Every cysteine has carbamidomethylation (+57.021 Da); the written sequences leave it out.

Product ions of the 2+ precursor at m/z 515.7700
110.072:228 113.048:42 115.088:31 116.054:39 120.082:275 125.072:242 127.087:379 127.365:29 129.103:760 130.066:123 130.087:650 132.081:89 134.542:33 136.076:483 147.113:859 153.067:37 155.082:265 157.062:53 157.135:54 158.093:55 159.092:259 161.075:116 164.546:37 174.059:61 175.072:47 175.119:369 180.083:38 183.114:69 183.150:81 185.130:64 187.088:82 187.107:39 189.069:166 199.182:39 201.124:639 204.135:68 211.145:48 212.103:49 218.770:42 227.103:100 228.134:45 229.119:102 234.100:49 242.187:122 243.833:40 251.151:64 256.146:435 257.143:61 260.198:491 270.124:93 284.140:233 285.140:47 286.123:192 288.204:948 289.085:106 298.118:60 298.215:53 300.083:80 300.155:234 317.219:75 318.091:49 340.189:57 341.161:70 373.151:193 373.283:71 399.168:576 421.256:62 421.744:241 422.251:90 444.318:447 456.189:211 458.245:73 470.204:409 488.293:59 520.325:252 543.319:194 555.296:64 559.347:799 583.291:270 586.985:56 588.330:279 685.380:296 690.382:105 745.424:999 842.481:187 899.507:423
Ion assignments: 745.424 [y6] | 147.113 [y1] | 559.347 [y5] | 129.103 [y1-H2O] | 130.087 [y1-NH3] | 399.168 [int PWD] | 260.198 [y2] | 444.318 [y4] | 899.507 [y8] | 470.204 [int PWDA] | 583.291 [int PWDAI] | 159.092 [Imm-W] | 421.744 [y7²⁺] | 300.155 [int DAI] | 456.189 [int GPWD] | 373.151 [int WDA] | 286.123 [b3] | 842.481 [y7] | 189.069 [b2] | 242.187 [y2-H2O] | 161.075 [a2] | 373.283 [y3] | 341.161 [int GPW] | 298.215 [int AIL]
Possible identities:
* MGPWDAILK - strong, 90%
Formula: C48H75N11O12S | Precursor mass error: -6.1 ppm | Intensity explained: 51% | Bond coverage: 8 of 8 | Protein's organism: Homo sapiens | Observed mass: 1029.525 Da | Order not shown by the fragments: none

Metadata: The sample analysed here came from Homo sapiens. Fragmentation mode: HCD.